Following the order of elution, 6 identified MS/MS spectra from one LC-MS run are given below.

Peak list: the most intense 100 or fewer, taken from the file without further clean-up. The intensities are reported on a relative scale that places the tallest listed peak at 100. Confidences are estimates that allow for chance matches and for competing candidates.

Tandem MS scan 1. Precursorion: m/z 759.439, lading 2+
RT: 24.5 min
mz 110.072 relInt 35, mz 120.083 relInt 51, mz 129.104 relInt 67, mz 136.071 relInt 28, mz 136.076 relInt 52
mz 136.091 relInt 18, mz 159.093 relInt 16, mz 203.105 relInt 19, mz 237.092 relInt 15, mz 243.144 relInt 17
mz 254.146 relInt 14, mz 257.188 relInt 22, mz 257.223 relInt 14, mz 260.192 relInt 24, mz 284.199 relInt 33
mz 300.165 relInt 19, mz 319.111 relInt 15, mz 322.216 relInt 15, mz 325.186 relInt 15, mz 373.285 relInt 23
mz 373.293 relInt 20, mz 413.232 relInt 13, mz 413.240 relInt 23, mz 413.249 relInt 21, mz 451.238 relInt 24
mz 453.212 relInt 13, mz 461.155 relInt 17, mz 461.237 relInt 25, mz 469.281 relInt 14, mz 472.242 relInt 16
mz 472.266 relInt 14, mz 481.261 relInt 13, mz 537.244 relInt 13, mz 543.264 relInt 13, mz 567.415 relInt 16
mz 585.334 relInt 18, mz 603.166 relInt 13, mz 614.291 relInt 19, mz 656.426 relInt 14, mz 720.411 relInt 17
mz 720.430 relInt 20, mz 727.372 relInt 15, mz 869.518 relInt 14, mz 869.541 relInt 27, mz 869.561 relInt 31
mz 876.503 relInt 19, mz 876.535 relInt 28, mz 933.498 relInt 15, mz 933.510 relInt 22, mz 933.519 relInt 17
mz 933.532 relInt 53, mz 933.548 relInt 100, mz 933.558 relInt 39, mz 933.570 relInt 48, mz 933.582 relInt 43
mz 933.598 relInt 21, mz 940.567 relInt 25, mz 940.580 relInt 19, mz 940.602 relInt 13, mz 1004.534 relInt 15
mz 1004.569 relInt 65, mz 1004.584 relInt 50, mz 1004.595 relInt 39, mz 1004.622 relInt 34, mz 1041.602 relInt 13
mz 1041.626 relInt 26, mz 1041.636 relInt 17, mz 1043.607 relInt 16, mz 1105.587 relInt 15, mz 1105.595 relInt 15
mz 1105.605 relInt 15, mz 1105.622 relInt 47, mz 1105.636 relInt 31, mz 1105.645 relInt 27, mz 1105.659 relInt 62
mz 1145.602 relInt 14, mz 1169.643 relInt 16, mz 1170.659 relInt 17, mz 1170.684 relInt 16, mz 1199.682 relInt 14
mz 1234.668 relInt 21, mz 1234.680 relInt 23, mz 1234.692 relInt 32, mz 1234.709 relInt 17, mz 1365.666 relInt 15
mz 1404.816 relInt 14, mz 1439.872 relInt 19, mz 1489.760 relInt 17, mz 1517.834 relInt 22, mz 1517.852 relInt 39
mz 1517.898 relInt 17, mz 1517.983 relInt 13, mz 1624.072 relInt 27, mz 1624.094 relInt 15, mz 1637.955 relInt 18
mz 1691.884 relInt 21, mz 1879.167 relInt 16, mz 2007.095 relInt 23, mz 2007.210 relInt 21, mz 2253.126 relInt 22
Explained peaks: {"260.192": "y2", "373.285": "y3", "720.430": "y6", "876.535": "y8", "933.548": "y9", "1004.584": "y10", "1105.622": "y11", "1234.668": "y12", "1404.816": "y14", "284.199": "b3", "413.240": "b4", "585.334": "b6", "1145.602": "b12", "129.104": "y1-H2O", "869.541": "y9-CH4SO", "940.580": "y10-CH4SO", "1041.636": "y11-CH4SO", "1170.684": "y12-CH4SO", "1517.852": "precursor"}
Ranked matches:
* LGIETAGGVM(ox)TVLIK | 99%
Bonds covered: 9 of 14
Source protein: Heat shock cognate 71 kDa protein (HSPA8, P11142)

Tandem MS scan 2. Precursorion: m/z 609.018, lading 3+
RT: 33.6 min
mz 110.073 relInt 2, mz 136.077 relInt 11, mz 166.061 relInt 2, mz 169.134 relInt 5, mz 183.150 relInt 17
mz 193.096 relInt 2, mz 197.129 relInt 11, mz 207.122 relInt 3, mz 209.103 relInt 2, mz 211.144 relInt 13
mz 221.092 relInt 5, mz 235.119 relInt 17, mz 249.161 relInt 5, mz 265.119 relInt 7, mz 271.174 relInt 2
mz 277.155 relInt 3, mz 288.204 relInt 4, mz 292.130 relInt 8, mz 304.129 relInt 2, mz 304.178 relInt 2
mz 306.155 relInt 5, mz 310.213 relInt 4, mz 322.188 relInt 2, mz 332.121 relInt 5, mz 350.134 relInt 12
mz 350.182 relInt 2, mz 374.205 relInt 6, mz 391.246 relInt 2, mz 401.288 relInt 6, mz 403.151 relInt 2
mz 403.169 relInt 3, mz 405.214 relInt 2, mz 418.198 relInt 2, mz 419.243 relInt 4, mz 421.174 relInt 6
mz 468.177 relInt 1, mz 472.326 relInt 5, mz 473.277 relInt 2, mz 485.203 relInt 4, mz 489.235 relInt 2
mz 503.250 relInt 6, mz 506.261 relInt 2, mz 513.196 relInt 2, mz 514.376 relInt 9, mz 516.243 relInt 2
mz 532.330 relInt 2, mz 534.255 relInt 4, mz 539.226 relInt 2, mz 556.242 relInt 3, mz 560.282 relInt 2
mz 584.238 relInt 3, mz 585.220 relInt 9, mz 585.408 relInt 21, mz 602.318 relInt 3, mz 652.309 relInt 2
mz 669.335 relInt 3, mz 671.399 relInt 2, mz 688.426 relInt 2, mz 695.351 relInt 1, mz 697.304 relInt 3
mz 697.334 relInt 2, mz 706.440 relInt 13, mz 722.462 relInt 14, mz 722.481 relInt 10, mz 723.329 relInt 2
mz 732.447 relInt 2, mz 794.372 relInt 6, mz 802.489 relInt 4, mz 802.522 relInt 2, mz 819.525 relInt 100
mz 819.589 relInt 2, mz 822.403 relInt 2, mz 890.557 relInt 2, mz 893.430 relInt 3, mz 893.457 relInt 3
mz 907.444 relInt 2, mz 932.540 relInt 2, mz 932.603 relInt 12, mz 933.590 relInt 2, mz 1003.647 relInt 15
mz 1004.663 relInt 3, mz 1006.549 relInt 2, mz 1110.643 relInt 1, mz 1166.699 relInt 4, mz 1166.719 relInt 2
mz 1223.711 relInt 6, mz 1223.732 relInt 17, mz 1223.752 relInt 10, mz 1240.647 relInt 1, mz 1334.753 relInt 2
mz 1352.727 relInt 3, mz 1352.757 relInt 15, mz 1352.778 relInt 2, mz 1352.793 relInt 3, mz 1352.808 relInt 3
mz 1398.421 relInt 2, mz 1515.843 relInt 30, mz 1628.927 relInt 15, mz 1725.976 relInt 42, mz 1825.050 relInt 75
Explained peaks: {"288.204": "y2", "401.288": "y3", "514.376": "y4", "585.408": "y5", "722.462": "y6", "819.525": "y7", "932.603": "y8", "1003.647": "y9", "1166.699": "y10", "1223.732": "y11", "1352.778": "y12", "1515.843": "y13", "1628.927": "y14", "1725.976": "y15", "197.129": "b2", "310.213": "b3", "473.277": "b4", "602.318": "b5", "822.403": "b7", "893.430": "b8", "1006.549": "b9", "1240.647": "b11", "271.174": "y2-NH3", "802.489": "y7-NH3", "1334.753": "y12-H2O", "169.134": "a2", "1825.050": "precursor", "183.150": "int PI-CO", "193.096": "int GY-CO", "207.122": "int PH-CO", "209.103": "int HA", "211.144": "int PI", "221.092": "int GY", "235.119": "int PH", "249.161": "int IY-CO", "277.155": "int IY", "292.130": "int GYA", "306.155": "int PHA", "322.188": "int HAI", "332.121": "int YEG-H2O", "350.134": "int YEG", "374.205": "int PIY", "405.214": "int GYAL", "419.243": "int ALPH", "421.174": "int EGYA", "503.250": "int PIYE", "513.196": "int YEGY", "532.330": "int PHAIL", "688.426": "int PHAILR", "723.329": "int PIYEGY", "110.073": "immonium H", "136.077": "immonium Y", "1004.663": "y9 isotope"}
Ranked matches:
* VPIYEGYALPHAILRL | 99%
Bonds covered: 14 of 15

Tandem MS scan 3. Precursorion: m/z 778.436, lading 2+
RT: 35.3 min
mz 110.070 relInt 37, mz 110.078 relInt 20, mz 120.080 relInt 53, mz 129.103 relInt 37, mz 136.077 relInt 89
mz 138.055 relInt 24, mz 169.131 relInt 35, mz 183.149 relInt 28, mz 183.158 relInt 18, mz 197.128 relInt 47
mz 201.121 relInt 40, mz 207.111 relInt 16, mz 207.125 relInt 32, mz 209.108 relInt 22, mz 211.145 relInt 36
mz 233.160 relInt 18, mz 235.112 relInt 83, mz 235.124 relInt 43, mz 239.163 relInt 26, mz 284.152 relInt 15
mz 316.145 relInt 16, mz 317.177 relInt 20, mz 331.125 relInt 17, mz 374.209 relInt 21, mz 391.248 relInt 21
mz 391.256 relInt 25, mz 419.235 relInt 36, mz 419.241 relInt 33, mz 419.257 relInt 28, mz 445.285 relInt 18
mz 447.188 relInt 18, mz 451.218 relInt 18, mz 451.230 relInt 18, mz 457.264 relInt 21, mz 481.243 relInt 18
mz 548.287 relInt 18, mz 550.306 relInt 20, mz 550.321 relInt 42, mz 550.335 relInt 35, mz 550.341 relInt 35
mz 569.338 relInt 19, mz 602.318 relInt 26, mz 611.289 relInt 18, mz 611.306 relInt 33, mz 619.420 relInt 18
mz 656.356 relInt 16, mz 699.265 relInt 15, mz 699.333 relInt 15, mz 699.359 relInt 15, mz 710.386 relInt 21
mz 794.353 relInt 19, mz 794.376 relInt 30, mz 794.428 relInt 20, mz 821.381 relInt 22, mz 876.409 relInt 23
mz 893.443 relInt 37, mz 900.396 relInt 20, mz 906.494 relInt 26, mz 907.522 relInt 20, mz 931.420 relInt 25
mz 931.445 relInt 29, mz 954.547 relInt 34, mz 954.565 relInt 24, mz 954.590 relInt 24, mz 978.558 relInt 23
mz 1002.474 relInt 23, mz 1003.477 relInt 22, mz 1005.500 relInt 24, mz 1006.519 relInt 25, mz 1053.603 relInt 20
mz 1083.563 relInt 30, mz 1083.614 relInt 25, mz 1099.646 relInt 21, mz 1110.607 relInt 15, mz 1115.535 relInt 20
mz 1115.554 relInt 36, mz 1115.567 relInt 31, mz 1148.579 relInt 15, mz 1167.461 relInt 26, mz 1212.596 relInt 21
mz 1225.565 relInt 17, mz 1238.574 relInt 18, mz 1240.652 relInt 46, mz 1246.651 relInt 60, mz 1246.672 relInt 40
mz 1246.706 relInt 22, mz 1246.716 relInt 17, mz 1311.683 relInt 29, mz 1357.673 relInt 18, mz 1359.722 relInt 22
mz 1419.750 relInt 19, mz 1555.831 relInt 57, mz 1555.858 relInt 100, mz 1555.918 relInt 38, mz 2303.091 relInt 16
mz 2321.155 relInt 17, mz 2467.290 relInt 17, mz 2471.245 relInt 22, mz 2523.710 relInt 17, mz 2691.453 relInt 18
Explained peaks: {"550.335": "y5", "954.547": "y9", "1083.563": "y10", "1246.651": "y11", "1359.722": "y12", "197.128": "b2", "602.318": "b5", "893.443": "b8", "1006.519": "b9", "1240.652": "b11", "1311.683": "b12", "656.356": "b12++", "169.131": "a2", "1555.858": "precursor", "374.209": "int PIY", "419.241": "int ALPH", "110.070": "immonium H", "136.077": "immonium Y"}
Ranked matches:
* VPIYEGYALPHAIL | 99%
Bonds covered: 8 of 13

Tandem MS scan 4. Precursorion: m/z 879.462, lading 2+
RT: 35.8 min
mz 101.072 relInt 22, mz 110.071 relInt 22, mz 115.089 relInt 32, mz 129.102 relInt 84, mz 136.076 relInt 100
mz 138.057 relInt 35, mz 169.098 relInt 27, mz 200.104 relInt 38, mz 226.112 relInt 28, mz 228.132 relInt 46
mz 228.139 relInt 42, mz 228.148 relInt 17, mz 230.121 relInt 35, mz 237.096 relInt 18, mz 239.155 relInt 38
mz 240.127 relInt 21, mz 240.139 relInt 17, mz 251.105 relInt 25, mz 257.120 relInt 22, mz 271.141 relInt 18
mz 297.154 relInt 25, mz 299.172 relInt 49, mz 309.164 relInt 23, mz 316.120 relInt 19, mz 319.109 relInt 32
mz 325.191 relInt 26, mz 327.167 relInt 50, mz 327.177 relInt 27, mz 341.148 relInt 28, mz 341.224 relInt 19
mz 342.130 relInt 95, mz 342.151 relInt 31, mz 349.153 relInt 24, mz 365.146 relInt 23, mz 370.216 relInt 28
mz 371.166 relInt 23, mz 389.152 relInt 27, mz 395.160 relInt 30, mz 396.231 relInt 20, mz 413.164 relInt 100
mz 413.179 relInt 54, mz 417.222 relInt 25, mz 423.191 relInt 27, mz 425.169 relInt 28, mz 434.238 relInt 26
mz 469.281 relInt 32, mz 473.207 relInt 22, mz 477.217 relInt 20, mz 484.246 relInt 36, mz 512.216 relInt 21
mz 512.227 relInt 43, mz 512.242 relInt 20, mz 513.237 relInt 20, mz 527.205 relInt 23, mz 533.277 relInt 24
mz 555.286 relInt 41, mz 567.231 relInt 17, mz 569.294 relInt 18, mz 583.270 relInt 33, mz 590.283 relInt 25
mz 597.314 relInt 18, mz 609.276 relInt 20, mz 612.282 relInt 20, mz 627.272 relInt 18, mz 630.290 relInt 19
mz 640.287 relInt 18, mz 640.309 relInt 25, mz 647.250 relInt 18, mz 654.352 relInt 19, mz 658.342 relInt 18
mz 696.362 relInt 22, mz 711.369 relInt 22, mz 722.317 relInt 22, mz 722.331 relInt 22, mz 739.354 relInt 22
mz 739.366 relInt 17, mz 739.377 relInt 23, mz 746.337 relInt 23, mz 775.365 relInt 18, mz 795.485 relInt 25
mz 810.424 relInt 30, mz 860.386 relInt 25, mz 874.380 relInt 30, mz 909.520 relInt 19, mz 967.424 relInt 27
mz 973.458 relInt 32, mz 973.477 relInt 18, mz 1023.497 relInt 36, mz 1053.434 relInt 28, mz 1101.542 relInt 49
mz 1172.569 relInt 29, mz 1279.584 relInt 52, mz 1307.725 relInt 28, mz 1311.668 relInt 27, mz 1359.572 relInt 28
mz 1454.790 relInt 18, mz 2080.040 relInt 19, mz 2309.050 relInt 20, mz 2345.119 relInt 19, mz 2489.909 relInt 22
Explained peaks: {"228.132": "b2", "325.191": "b3", "640.287": "b6", "739.366": "b7", "810.424": "b8", "973.458": "b9", "1101.542": "b11", "1172.569": "b12", "341.224": "y4-H2O", "423.191": "b4-NH3", "722.331": "b7-NH3", "711.369": "a7", "101.072": "immonium Q", "136.076": "immonium Y"}
Ranked matches:
* INPDEAVAYGAAVQAGVL | 90%
Bonds covered: 8 of 17
Source protein: Endoplasmic reticulum chaperone BiP (HSPA5, P11021)

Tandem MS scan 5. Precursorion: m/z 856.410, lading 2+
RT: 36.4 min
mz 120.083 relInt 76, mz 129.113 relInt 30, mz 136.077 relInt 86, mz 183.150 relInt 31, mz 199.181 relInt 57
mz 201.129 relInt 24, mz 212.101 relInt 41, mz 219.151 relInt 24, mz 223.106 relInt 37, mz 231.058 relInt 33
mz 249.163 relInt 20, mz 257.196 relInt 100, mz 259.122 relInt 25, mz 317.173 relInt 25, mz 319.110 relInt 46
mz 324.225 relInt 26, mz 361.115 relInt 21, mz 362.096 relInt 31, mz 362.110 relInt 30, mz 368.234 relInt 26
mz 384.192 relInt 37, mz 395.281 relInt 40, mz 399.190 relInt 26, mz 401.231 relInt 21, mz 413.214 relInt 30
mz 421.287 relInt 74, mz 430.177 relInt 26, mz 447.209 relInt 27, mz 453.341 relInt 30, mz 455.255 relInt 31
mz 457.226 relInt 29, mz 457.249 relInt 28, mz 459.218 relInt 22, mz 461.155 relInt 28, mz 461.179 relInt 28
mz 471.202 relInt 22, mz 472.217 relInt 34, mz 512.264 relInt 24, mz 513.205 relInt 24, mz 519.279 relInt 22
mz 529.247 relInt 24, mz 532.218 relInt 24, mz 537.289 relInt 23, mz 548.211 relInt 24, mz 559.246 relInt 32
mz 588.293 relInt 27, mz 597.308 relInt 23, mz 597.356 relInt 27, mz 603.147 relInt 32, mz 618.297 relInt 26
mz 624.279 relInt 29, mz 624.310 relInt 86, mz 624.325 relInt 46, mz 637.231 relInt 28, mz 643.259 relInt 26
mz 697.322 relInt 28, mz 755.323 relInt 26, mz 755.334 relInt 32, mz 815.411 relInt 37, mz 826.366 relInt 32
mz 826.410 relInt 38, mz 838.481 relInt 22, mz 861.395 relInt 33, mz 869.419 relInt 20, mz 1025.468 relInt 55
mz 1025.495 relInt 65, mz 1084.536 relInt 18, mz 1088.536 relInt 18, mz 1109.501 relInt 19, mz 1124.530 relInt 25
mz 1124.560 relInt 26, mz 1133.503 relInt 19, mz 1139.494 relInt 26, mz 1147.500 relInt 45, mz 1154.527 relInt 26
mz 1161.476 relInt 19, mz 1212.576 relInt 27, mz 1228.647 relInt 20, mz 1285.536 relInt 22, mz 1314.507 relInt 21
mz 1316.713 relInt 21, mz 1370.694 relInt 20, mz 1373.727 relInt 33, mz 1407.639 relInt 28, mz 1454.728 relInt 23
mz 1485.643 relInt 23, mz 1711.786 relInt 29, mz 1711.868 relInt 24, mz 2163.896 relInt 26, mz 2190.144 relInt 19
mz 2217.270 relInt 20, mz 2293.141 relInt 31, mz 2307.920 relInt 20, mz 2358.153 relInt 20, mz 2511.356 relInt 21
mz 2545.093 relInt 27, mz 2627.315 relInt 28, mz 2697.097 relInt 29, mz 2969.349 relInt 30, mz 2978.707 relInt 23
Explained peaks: {"223.106": "y2", "624.310": "y6", "755.334": "y7", "826.366": "y8", "1025.468": "y10", "1124.530": "y11", "1485.643": "y14", "457.226": "b4", "1088.536": "b10", "869.419": "b8-NH3", "199.181": "a2", "1711.786": "precursor", "120.083": "immonium F"}
Ranked matches:
* LIDDMVAQAMKSEGGF | 99%
Bonds covered: 8 of 15
Source protein: Isocitrate dehydrogenase [NADP] cytoplasmic (IDH1, O75874)

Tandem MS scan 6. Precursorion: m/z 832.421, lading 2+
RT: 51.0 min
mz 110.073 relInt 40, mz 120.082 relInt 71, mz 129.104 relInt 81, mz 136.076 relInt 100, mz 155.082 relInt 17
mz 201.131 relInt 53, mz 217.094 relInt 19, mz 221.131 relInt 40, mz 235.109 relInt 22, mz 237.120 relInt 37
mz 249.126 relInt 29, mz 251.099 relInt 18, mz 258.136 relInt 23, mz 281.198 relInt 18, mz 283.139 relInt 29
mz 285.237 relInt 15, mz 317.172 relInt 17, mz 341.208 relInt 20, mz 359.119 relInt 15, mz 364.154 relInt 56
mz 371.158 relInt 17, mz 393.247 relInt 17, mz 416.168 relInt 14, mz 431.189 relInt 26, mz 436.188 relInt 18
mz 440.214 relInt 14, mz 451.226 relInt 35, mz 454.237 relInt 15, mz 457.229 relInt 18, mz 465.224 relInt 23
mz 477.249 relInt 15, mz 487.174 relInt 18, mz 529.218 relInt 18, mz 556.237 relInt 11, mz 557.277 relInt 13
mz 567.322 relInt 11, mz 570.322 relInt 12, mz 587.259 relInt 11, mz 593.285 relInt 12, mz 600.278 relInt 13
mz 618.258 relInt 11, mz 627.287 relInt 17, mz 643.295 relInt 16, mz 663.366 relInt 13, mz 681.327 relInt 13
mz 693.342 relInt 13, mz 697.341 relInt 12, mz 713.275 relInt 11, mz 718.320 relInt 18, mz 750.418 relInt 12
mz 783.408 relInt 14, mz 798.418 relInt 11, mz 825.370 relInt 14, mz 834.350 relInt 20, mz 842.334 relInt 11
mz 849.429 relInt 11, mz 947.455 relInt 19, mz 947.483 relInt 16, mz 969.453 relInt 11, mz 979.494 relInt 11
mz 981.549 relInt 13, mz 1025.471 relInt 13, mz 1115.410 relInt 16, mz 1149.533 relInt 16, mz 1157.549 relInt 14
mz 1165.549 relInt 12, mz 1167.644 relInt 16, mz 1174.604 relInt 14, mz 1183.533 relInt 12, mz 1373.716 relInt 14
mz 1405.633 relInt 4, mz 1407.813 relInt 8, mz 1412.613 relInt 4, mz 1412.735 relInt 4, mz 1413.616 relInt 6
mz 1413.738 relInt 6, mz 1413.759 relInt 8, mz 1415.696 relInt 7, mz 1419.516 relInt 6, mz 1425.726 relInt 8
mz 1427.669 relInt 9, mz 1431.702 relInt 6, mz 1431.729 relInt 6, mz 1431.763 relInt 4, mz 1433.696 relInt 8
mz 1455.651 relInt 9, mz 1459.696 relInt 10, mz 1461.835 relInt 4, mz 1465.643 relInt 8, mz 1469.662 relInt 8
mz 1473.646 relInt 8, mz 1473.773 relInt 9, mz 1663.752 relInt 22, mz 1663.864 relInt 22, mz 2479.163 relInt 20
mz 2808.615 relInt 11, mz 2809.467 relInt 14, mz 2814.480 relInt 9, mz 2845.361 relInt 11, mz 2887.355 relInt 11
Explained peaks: {"1415.696": "y14", "249.126": "b2", "364.154": "b3", "477.249": "b4", "834.350": "b8", "947.455": "b9", "1174.604": "b11", "1431.702": "b14", "587.259": "y6-NH3", "1157.549": "b11-NH3", "1413.738": "b14-H2O", "221.131": "a2", "120.082": "immonium F"}
Ranked matches:
* TFDIDANGILNVSAVD | 90%
Bonds covered: 7 of 15
Source protein: Heat shock cognate 71 kDa protein (HSPA8, P11142)

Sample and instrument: The sample originates from Homo sapiens. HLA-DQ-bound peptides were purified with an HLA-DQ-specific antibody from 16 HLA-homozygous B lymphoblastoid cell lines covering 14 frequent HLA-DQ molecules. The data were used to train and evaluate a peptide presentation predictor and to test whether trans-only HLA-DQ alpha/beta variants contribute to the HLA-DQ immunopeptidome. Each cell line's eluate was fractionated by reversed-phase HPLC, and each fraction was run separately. Experimental condition: run type: fraction series; strain: IHW09090; material: HLA-homozygous B lymphoblastoid cells; medium: RPMI with 15% fetal bovine serum and sodium pyruvate; extract: HLA-DQ-bound peptides (SPVL3 antibody affinity eluate); fraction: RP-HPLC fraction 25. Digestion enzyme: none used. Instrument used: TripleTOF 5600.